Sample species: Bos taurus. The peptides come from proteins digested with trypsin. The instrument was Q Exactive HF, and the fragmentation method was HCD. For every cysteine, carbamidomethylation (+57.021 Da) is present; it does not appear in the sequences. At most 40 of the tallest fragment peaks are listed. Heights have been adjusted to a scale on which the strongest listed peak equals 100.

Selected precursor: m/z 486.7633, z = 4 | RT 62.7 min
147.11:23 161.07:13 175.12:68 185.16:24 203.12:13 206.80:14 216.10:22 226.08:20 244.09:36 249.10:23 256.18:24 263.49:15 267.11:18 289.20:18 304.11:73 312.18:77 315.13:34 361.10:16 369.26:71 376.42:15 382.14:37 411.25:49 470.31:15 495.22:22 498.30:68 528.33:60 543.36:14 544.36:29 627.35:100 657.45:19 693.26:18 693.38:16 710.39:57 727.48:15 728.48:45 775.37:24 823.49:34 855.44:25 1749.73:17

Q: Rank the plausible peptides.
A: RVLEEIDEHIGELVHR
P(correct): 99%

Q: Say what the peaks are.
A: 175.12 [y_1] | 249.10 [EH-H2O internal] | 256.18 [b_2] | 267.11 [EH internal] | 312.18 [y_2] | 369.26 [b_3] | 382.14 [DEH internal] | 411.25 [y_3] | 470.31 [a_4] | 495.22 [IDEH internal] | 498.30 [b_4] | 627.35 [b_5] | 710.39 [y_6] | 823.49 [y_7]

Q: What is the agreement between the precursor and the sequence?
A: Calculated m/z: 486.7629; error: +0.8 ppm.

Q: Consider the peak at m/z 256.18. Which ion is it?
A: The annotation at m/z 256.18 is b_2, which stands for the first 2 residues (RV), charge 1+.

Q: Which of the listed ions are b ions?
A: b2, b3, b4 and b5.

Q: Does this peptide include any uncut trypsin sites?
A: Missed after R1; count 1.